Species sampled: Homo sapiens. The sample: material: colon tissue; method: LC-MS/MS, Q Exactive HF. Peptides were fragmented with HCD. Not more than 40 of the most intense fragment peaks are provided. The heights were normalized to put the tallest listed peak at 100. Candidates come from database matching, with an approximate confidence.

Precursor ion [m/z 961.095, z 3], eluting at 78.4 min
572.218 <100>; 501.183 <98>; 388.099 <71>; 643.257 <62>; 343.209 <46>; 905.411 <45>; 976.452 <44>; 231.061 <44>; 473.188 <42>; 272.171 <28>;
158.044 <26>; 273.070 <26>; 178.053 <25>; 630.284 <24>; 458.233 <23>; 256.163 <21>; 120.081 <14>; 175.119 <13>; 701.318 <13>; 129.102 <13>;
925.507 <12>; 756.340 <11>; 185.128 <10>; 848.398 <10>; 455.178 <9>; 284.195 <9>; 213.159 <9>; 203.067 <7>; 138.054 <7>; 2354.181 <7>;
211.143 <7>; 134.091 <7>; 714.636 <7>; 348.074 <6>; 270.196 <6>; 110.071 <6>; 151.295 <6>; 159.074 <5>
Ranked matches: {"DDEETTALVC(+57.02)DN(+0.98)GSGLVKAGFAGDDAPR": "90%"}
Modified residues: carbamidomethylation on C10 and deamidation on N12 | Explained intensity: 35% | Bond coverage: 10 of 27 | From protein: Actin, alpha cardiac muscle 1 (ACTC1, P68032) | Residues: 3-30 | Neutral mass: 2880.263 Da | Order taken from the database: E3-K18, G23-D24
Assignments: 175.119 is y1, 272.171 is y2, 343.209 is y3, 458.233 is y4, 630.284 is y6, 701.318 is y7, 848.398 is y8, 905.411 is y9, 976.452 is y10, 231.061 is b2, 203.067 is a2, 284.195 is internal ALV, 120.081 is imm F